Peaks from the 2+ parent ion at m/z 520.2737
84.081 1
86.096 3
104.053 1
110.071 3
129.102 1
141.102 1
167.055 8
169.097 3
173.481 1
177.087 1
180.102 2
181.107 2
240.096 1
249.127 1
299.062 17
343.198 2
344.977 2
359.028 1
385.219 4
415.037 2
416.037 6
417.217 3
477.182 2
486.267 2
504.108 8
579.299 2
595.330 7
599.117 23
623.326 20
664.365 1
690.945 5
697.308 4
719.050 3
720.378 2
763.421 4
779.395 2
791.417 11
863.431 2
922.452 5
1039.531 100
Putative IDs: {"RLDTHPAMV": "99%"}
PTMs: none
Chemical formula: C44H74N14O13S
Monoisotopic mass: 1038.5280 Da
Precursor mass error: +4.6 ppm
Matched intensity: 62%
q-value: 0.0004
Source protein: Heat shock protein 75 kDa, mitochondrial (TRAP1, Q12931)
Protein's organism: Homo sapiens
Order not shown by the fragments: R1-D3
Peak labels: 249.127: y2 | 417.217: y4 | 385.219: b3 | 486.267: b4 | 623.326: b5 | 720.378: b6 | 791.417: b7 | 922.452: b8 | 595.330: a5 | 763.421: a7 | 1039.531: precursor | 86.096: imm L/I | 104.053: imm M | 110.071: imm H

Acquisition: The origin of the sample is Homo sapiens. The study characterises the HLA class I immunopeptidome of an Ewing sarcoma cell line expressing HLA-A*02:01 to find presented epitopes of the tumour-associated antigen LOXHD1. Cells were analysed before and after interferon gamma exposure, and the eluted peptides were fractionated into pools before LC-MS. Sample conditions: run type: fraction series; strain: SK-N-MC expressing HLA-A*02:01; material: cells; health: Ewing sarcoma; treatment: untreated; extract: HLA class I peptides (bb7.2 immunoprecipitation); fraction: 5. Protease treatment was omitted before the peptides were measured. Run on Orbitrap Fusion.